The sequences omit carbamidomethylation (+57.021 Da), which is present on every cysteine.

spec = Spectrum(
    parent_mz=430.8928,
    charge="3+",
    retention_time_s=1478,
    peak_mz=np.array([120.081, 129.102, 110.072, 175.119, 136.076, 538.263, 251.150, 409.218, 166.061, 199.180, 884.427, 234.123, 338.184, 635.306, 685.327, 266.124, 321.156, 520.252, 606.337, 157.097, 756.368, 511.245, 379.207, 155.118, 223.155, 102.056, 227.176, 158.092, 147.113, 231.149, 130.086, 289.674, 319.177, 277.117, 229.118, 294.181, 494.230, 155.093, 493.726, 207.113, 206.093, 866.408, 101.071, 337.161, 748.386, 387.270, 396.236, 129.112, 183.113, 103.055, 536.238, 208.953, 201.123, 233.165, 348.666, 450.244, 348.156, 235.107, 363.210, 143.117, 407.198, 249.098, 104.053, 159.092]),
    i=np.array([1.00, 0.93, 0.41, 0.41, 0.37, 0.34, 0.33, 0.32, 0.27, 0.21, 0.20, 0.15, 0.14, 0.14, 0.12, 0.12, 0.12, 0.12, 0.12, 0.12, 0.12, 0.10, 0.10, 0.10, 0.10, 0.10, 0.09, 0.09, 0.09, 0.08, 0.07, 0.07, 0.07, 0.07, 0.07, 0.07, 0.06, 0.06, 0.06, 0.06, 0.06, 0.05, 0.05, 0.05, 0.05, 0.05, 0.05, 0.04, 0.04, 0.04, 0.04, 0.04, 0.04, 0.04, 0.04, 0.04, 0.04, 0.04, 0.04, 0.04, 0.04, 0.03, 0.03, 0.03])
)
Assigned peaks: y1 at 175.12, y2 at 338.18, y3 at 409.22, y4 at 538.26, y5 at 685.33, y6 at 756.37, y7 at 884.43, y8^2+ at 511.25, b2 at 157.10, b6 at 606.34, y1-NH3 at 158.09, y2-NH3 at 321.16, y4-H2O at 520.25, y7-H2O at 866.41, a2 at 129.10, internal AY-CO at 207.11, internal IH-CO at 223.16, internal AY at 235.11, internal IH at 251.15, internal HQ at 266.12, internal FE at 277.12, internal HQA at 337.16, internal AFE at 348.16, internal IHQ at 379.21, internal IHQA at 450.24, immonium Q at 101.07, immonium E at 102.06, immonium H at 110.07, immonium F at 120.08, immonium R at 129.11, immonium Y at 136.08
Putative IDs: {"GVIHQAFEAYR": "99%"}
Modified residues: none
Monoisotopic mass: 1289.6517 Da
Precursor error: +3.8 ppm
Intensity explained: 72%
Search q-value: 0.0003
Species: Salmo salar
Order taken from the database: G1-V2

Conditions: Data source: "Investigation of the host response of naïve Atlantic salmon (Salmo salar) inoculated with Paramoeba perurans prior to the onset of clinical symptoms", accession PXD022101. Organism: Salmo salar. Sample conditions: material: blood serum. The enzyme used for digestion was trypsin. Fragmentation: HCD; instrument: Q Exactive.